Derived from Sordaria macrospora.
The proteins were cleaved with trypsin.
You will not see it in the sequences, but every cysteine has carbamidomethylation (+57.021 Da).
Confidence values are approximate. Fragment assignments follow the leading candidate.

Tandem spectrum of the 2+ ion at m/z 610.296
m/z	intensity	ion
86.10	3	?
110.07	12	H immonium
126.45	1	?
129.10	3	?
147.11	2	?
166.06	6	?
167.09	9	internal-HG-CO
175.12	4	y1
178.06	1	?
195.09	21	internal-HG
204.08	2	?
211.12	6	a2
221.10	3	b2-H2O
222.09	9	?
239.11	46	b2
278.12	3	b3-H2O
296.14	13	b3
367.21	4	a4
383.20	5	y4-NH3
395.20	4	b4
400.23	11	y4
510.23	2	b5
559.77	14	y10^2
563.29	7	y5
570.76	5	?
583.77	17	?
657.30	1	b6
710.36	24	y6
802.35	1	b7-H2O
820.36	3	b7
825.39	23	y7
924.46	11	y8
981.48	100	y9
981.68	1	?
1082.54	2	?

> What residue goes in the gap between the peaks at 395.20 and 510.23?
That is a gap of 115.03, so it matches aspartate (D) (residue mass 115.03).

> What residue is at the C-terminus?
R = arginine.

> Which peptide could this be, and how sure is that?
1. THGVDFYPAGR	confident